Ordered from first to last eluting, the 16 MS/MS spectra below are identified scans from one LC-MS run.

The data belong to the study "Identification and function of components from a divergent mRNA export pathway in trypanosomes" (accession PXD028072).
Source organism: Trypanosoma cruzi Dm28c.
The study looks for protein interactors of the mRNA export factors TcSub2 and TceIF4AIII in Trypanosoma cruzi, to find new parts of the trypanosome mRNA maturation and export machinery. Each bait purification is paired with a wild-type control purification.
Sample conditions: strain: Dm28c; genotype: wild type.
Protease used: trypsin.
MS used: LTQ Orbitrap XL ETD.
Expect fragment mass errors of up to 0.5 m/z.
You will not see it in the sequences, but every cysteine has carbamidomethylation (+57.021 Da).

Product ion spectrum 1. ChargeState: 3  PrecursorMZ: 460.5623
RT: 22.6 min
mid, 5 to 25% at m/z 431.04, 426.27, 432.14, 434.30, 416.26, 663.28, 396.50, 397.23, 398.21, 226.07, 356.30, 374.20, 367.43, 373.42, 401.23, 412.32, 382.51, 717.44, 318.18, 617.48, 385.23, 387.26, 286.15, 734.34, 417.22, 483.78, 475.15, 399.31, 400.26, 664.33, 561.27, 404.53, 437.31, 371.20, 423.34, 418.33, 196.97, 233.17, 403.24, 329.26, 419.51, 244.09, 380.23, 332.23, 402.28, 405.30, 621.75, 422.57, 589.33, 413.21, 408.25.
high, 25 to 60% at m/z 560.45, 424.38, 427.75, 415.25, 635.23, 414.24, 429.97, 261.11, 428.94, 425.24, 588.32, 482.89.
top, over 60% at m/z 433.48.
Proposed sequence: M[+15.9949]LHQHELEQAK
Confidence in the match: 0.99
Could also be: none close
Precursor error: -0.9 ppm; Bonds covered: 5 of 10; Organism: Trypanosoma cruzi; Neutral mass: 1378.665 Da
Annotation: 233.17 a2, 261.11 b2, 332.23 b5²⁺, 427.75 y7²⁺, 475.15 y4, 560.45 y9²⁺, 588.32 y5, 589.33 y5 M+1, 663.28 b5, 664.33 b5 M+1, 717.44 y6

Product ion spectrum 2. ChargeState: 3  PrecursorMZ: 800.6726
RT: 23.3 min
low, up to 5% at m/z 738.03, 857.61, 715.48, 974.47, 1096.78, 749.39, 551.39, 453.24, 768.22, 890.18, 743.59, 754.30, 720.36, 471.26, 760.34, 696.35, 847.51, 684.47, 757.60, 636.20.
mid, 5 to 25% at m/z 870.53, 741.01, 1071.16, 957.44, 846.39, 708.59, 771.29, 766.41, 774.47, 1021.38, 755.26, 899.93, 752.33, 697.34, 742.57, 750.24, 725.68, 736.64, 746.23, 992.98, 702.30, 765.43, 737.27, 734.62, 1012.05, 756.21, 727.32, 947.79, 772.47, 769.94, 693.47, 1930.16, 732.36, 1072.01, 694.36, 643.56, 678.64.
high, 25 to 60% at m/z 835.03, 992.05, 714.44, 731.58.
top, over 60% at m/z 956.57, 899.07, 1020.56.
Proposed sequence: DGSTGADGASTSSSSSAKPNEDSER
Confidence in the match: 0.99
Could also be: none close
Precursor error: +0.1 ppm; Bonds covered: 12 of 24; Organism: Trypanosoma cruzi; Neutral mass: 2398.996 Da
Annotation: 471.26 b6-H2O, 697.34 y13²⁺, 708.59 y22-H2O³⁺, 741.01 y14²⁺, 749.39 y6, 835.03 y16²⁺, 846.39 y7, 847.51 y7 M+1, 870.53 y17²⁺, 899.07 y18²⁺, 956.57 y19²⁺, 974.47 y8, 992.05 y20²⁺, 1020.56 y21²⁺, 1071.16 y22²⁺

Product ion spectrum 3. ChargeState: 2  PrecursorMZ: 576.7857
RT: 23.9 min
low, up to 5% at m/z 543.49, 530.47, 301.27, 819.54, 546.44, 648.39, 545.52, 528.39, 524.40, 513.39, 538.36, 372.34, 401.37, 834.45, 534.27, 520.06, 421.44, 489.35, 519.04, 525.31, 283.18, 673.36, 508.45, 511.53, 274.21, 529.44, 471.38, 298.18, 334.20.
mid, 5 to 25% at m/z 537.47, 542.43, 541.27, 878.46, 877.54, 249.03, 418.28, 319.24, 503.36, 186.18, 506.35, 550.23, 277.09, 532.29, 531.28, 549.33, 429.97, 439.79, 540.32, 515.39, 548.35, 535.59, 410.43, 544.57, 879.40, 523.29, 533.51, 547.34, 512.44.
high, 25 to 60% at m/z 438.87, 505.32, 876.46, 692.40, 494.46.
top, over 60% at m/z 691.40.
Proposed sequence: FEGKDASVSGR
Confidence in the match: 0.98
Could also be: none close
Precursor error: -0.2 ppm; Bonds covered: 7 of 10; Neutral mass: 1151.557 Da
Annotation: 249.03 a2, 277.09 b2, 301.27 y3-H2O, 319.24 y3, 334.20 b3, 418.28 y4, 438.87 y9²⁺, 494.46 y10-H2O²⁺, 503.36 y10²⁺, 505.32 y5, 506.35 y5 M+1, 549.33 a5, 648.39 b6, 673.36 y7-H2O, 691.40 y7, 692.40 y7 M+1, 819.54 y8, 834.45 b8, 876.46 y9, 877.54 y9 M+1

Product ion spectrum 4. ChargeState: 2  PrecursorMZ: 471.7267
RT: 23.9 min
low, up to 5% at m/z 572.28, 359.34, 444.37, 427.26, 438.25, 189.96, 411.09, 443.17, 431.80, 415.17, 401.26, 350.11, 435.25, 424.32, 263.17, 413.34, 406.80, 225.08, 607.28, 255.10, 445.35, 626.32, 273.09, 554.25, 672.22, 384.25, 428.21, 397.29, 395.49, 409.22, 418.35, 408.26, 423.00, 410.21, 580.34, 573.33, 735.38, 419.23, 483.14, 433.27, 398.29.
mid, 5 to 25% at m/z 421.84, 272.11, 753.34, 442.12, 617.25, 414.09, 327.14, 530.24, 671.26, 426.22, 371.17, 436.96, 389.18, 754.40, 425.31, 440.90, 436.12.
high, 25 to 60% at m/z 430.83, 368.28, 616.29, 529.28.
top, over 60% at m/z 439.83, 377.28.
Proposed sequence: [+42.0106]-M[+15.9949]HSSAVPR
Confidence in the match: 0.99
Could also be: none close
Precursor error: -0.1 ppm; Bonds covered: 6 of 7; Neutral mass: 941.439 Da
Annotation: 189.96 b1, 255.10 y2-NH3, 272.11 y2, 327.14 b2, 368.28 y7-H2O²⁺, 371.17 y3, 377.28 y7²⁺, 414.09 b3, 442.12 y4, 443.17 y4 M+1, 483.14 b4-H2O, 529.28 y5, 530.24 y5 M+1, 554.25 b5-H2O, 616.29 y6, 617.25 y6 M+1, 671.26 b6, 672.22 b6 M+1, 735.38 y7-H2O, 753.34 y7, 754.40 y7 M+1

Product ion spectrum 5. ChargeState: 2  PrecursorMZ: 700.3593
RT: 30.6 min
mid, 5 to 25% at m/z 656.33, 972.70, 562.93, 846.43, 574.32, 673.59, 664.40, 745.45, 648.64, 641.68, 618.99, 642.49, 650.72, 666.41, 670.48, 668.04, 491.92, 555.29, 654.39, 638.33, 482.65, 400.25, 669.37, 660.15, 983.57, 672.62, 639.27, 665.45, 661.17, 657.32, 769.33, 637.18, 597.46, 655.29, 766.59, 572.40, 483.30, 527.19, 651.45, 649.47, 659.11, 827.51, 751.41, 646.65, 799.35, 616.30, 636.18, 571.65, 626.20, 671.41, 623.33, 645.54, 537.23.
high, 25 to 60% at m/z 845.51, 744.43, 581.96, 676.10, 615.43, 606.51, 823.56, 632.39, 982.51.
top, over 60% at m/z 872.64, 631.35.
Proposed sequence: VASCHTLGGTGALR
Confidence in the match: 0.99
Could also be: none close
Precursor error: +0.2 ppm; Bonds covered: 6 of 13; Organism: Trypanosoma cruzi; Neutral mass: 1398.704 Da
Annotation: 400.25 b4-H2O, 491.92 y10²⁺, 537.23 b5-H2O, 555.29 b5, 574.32 y6, 615.43 y12²⁺, 631.35 y7, 632.39 y7 M+1, 638.33 b6-H2O, 656.33 b6, 657.32 b6 M+1, 744.43 y8, 745.45 y8 M+1, 769.33 b7, 827.51 y9-H2O, 845.51 y9, 846.43 y9 M+1, 982.51 y10, 983.57 y10 M+1

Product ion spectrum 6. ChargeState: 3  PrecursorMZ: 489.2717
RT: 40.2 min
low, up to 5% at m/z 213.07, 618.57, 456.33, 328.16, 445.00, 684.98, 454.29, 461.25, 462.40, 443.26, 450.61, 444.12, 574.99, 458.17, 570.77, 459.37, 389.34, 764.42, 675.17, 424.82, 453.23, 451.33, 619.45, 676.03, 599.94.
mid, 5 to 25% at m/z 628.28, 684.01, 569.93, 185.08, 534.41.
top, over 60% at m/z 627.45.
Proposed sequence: VLDAGNESHALLVK
Confidence in the match: 0.99
Could also be: none close
Precursor error: -0.3 ppm; Bonds covered: 4 of 13; Organism: Trypanosoma cruzi; Neutral mass: 1464.793 Da
Annotation: 185.08 a2, 213.07 b2, 328.16 b3, 534.41 y10²⁺, 569.93 y11²⁺, 618.57 y12-H2O²⁺, 627.45 y12²⁺, 684.01 y13²⁺

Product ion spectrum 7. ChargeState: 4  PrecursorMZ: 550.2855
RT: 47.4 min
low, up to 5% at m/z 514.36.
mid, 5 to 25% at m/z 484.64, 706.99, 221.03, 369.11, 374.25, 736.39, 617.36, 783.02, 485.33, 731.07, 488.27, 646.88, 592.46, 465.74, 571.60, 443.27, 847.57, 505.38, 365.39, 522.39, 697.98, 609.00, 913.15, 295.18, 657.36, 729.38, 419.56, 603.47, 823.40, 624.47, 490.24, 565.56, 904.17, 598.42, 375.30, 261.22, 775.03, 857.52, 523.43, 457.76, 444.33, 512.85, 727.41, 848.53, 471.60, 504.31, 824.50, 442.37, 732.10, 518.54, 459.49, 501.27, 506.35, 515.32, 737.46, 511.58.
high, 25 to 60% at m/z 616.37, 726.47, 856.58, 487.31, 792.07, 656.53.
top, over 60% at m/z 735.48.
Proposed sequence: DVHPNPTAHNVETGLELLNK
Confidence in the match: 0.90
Could also be: none close
Precursor error: +0.1 ppm; Bonds covered: 8 of 19; Organism: Trypanosoma cruzi; Neutral mass: 2197.113 Da
Annotation: 261.22 y2, 365.39 y6²⁺, 374.25 y3, 375.30 y3 M+1, 485.33 b9²⁺, 487.31 y4, 488.27 y4 M+1, 571.60 b16³⁺, 598.42 y5-H2O, 616.37 y5, 617.36 y5 M+1, 646.88 b18³⁺, 656.53 b12²⁺, 697.98 b13-H2O²⁺, 706.99 b13²⁺, 726.47 b14-H2O²⁺, 729.38 y6, 735.48 b14²⁺, 783.02 b15-H2O²⁺, 792.07 b15²⁺, 847.57 b16-H2O²⁺, 856.58 b16²⁺, 913.15 b17²⁺

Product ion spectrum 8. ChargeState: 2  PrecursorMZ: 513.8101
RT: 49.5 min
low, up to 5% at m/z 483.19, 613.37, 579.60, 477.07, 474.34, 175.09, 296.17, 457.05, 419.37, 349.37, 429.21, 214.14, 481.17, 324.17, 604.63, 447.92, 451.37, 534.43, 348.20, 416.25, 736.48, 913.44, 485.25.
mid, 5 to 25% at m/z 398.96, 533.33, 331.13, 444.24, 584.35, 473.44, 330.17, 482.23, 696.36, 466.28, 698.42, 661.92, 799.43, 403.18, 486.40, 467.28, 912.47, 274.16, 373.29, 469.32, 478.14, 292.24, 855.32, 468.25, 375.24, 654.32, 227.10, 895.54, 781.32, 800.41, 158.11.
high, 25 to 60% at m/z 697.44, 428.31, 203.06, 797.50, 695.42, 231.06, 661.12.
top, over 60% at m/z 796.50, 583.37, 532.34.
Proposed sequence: MVVNPLVVR
Confidence in the match: 0.99
Could also be: none close
Precursor error: +0.1 ppm; Bonds covered: 8 of 8; Organism: Trypanosoma cruzi; Neutral mass: 1025.606 Da
Annotation: 158.11 y1-NH3, 175.09 y1, 203.06 a2, 231.06 b2, 274.16 y2, 292.24 y5²⁺, 330.17 b3, 373.29 y3, 398.96 y7²⁺, 416.25 a4, 444.24 b4, 469.32 y4-NH3, 486.40 y4, 583.37 y5, 584.35 y5 M+1, 654.32 b6, 697.44 y6, 698.42 y6 M+1, 736.48 b7-NH3, 796.50 y7, 797.50 y7 M+1, 895.54 y8

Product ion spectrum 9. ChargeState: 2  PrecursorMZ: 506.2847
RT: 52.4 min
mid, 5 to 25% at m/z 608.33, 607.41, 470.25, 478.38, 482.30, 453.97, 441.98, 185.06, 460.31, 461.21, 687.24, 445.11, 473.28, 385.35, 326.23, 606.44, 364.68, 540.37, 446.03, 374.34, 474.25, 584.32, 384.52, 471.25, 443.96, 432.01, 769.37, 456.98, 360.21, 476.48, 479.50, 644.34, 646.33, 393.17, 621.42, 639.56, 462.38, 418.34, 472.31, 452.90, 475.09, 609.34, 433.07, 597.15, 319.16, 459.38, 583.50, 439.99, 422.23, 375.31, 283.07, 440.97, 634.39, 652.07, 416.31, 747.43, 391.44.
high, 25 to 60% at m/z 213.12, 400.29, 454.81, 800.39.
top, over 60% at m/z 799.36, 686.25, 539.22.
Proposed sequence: IVIFGYSGR
Confidence in the match: 0.99
Could also be: none close
Precursor error: -0.1 ppm; Bonds covered: 5 of 8; Organism: Trypanosoma cruzi; Neutral mass: 1010.555 Da
Annotation: 185.06 a2, 213.12 b2, 319.16 y3, 326.23 b3, 400.29 y7²⁺, 473.28 b4, 482.30 y4, 539.22 y5, 540.37 y5 M+1, 686.25 y6, 687.24 y6 M+1, 799.36 y7, 800.39 y7 M+1

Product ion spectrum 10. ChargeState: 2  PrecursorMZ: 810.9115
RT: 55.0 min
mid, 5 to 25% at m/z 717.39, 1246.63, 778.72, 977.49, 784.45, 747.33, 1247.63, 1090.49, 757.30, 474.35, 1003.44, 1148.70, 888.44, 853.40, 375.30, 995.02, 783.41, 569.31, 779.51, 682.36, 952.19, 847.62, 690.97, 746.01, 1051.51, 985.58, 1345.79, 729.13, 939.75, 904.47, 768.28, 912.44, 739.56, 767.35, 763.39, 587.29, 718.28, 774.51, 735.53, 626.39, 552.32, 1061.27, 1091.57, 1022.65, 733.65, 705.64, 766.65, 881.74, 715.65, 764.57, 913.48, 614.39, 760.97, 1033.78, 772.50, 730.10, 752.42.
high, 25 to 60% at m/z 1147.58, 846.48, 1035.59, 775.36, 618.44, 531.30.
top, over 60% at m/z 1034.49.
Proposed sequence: GSSEILGMEVSGVVEK
Confidence in the match: 0.99
Could also be: none close
Precursor error: +0.5 ppm; Bonds covered: 9 of 15; Organism: Trypanosoma cruzi; Neutral mass: 1619.808 Da
Annotation: 375.30 y3, 474.35 y4 or b5, 531.30 y5, 569.31 b6-H2O, 587.29 b6, 618.44 y6, 626.39 b7-H2O, 717.39 y7, 718.28 y7 M+1, 757.30 b8-H2O, 775.36 b8, 846.48 y8, 847.62 y8 M+1, 904.47 b9, 977.49 y9, 1003.44 b10, 1034.49 y10, 1035.59 y10 M+1, 1090.49 b11, 1091.57 b11 M+1, 1147.58 y11, 1148.70 y11 M+1, 1246.63 b13, 1247.63 b13 M+1, 1345.79 b14

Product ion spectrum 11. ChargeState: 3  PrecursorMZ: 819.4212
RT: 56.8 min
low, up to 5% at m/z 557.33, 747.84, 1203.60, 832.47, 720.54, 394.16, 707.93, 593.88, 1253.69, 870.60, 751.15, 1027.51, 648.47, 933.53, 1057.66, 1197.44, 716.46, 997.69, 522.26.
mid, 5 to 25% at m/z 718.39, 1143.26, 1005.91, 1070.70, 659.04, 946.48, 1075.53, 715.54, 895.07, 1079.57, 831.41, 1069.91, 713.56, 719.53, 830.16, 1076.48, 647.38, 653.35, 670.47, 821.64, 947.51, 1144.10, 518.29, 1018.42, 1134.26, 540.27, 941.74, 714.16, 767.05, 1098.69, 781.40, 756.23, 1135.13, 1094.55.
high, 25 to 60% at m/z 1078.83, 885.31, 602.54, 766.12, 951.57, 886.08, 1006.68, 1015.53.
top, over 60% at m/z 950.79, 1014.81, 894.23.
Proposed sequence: GNEQQLQQTLLKEDIAELEEK
Confidence in the match: 0.99
Could also be: none close
Precursor error: -1.0 ppm; Bonds covered: 16 of 20; Organism: Trypanosoma cruzi; Neutral mass: 2455.242 Da
Annotation: 518.29 y4, 540.27 b5-NH3, 557.33 b5, 602.54 y10²⁺, 647.38 y5, 648.47 y5 M+1, 653.35 b6-NH3, 659.04 y11²⁺, 670.47 b6, 715.54 y12²⁺, 718.39 y6, 719.53 y6 M+1, 766.12 y13²⁺, 781.40 b7-NH3, 830.16 y14²⁺, 831.41 y7, 832.47 y7 M+1, 894.23 y15²⁺, 946.48 y8, 947.51 y8 M+1, 950.79 y16²⁺, 1014.81 y17²⁺, 1027.51 b9, 1075.53 y9, 1076.48 y9 M+1, 1078.83 y18²⁺, 1143.26 y19²⁺, 1203.60 y10, 1253.69 b11

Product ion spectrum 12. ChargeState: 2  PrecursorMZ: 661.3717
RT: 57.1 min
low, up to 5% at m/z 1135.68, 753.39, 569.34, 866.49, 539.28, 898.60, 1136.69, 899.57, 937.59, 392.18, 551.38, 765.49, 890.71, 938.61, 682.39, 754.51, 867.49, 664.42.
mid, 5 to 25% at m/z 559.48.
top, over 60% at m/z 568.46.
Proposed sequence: SVPTALLTFTGSK
Confidence in the match: 0.99
Could also be: none close
Precursor error: -0.1 ppm; Bonds covered: 6 of 12; Organism: Trypanosoma cruzi; Neutral mass: 1320.729 Da
Annotation: 392.18 y4, 539.28 y5, 559.48 y11-H2O²⁺, 568.46 y11²⁺, 569.34 b6, 664.42 b7-H2O, 682.39 b7, 753.39 y7, 754.51 y7 M+1, 765.49 b8-H2O, 866.49 y8, 867.49 y8 M+1, 1135.68 y11, 1136.69 y11 M+1

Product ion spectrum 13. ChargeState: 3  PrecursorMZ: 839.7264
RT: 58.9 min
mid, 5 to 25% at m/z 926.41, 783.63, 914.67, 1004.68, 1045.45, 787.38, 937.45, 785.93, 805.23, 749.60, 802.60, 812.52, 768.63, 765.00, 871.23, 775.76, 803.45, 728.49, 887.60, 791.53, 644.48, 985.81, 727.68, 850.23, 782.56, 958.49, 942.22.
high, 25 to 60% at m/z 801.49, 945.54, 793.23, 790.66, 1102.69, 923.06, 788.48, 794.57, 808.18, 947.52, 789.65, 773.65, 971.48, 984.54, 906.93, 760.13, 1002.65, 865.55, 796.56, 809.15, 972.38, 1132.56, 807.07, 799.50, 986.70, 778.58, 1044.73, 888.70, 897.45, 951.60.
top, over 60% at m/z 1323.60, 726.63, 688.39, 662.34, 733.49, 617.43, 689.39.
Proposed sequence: EALDEDGWFHTGDVGSIAANGSLR
Confidence in the match: 0.90
Could also be: none close
Precursor error: +0.2 ppm; Bonds covered: 9 of 23; Neutral mass: 2516.157 Da
Annotation: 617.43 y6, 688.39 y7, 801.49 y8, 802.60 y8 M+1, 888.70 y9, 923.06 y18²⁺, 945.54 y10, 986.70 b19²⁺, 1044.73 y11, 1045.45 b9-H2O or y20²⁺, 1102.69 y21²⁺

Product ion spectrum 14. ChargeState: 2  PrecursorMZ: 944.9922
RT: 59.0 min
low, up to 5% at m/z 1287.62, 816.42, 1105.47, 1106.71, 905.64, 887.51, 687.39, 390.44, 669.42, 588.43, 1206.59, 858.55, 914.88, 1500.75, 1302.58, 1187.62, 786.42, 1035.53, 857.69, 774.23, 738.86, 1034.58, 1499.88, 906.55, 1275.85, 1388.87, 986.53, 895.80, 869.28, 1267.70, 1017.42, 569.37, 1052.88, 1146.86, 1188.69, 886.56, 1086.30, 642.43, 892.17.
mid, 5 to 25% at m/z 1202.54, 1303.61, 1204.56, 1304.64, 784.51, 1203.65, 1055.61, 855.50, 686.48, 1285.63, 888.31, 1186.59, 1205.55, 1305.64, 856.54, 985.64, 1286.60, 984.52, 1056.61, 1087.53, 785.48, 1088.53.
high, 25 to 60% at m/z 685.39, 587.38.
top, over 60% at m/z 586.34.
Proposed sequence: GVDGATSVFAEAVVPVSQR
Confidence in the match: 0.99
Could also be: none close
Precursor error: +0.4 ppm; Bonds covered: 9 of 18; Neutral mass: 1887.970 Da
Annotation: 569.37 y5-NH3, 586.34 y5, 587.38 y5 M+1, 669.42 b8-H2O, 685.39 y6, 686.48 y6 M+1, 784.51 y7, 785.48 y7 M+1, 816.42 b9-H2O, 855.50 y8, 856.54 y8 M+1, 887.51 b10-H2O, 984.52 y9, 1034.58 b11, 1055.61 y10, 1056.61 y10 M+1, 1087.53 b12-H2O, 1088.53 b12-H2O M+1, 1105.47 b12, 1186.59 b13-H2O, 1187.62 b13-H2O M+1, 1202.54 y11, 1203.65 y11 M+1, 1204.56 b13, 1205.55 b13 M+1, 1285.63 b14-H2O, 1286.60 b14-H2O M+1, 1303.61 b14, 1304.64 b14 M+1, 1388.87 y13, 1499.88 b16, 1500.75 b16 M+1

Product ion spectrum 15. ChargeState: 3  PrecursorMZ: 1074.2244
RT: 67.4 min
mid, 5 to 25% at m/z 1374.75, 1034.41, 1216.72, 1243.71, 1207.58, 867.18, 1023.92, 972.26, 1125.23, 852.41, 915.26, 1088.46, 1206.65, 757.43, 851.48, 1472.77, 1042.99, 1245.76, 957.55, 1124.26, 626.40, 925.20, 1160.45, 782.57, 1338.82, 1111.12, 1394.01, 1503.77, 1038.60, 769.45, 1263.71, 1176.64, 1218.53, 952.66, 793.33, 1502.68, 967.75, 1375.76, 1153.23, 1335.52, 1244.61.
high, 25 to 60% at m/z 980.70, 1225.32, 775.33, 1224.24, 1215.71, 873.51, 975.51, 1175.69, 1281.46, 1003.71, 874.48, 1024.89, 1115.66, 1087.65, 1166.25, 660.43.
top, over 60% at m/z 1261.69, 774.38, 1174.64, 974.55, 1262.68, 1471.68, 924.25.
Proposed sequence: LLREPDQPSAVLEQAAGAISSLTVNNQENR
Confidence in the match: 0.90
Could also be: none close
Precursor error: +0.9 ppm; Bonds covered: 10 of 29; Organism: Trypanosoma cruzi; Neutral mass: 3219.651 Da
Annotation: 660.43 y5 or b12²⁺, 757.43 y6-NH3, 774.38 y6, 775.33 y6 M+1, 873.51 y7, 874.48 y7 M+1, 924.25 b18²⁺, 957.55 y8-NH3, 974.55 y8, 975.51 y8 M+1, 980.70 b19²⁺, 1087.65 y9, 1088.46 y9 M+1, 1124.26 b22²⁺, 1174.64 y10, 1175.69 y10 M+1, 1206.65 b11, 1224.24 b24²⁺, 1243.71 y11-H2O, 1244.61 y11-H2O M+1, 1261.69 y11, 1262.68 y11 M+1, 1281.46 b25²⁺, 1374.75 y12, 1375.76 y12 M+1, 1502.68 y14, 1503.77 y14 M+1

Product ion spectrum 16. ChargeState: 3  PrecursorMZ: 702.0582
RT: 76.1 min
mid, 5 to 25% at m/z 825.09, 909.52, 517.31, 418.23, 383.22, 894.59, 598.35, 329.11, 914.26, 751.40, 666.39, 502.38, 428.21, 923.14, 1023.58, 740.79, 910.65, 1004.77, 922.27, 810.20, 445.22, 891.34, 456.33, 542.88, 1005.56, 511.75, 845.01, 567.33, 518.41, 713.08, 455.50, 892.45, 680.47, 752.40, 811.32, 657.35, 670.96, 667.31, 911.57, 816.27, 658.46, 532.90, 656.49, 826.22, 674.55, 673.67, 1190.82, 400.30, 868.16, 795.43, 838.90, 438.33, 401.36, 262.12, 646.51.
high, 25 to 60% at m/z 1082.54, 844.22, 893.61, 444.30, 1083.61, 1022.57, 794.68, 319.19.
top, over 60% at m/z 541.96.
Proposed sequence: LGITAPAWVIPAYAYVVGSR
Confidence in the match: 0.99
Could also be: none close
Precursor error: +0.5 ppm; Bonds covered: 11 of 19; Organism: Trypanosoma cruzi; Neutral mass: 2103.153 Da
Annotation: 262.12 y2, 319.19 y3, 400.30 y4-H2O, 418.23 y4, 438.33 b5-H2O, 456.33 b5, 511.75 b10²⁺, 517.31 y5, 532.90 y10-H2O²⁺, 541.96 y10²⁺, 598.35 y11²⁺, 680.47 y6, 713.08 b14²⁺, 740.79 y13²⁺, 751.40 y7, 752.40 y7 M+1, 794.68 b15²⁺, 825.09 y15²⁺, 844.22 b16²⁺, 893.61 b17²⁺, 909.52 b9, 910.65 b9 M+1, 922.27 b18²⁺, 1022.57 b10, 1023.58 b10 M+1, 1082.54 y10, 1083.61 y10 M+1, 1190.82 b12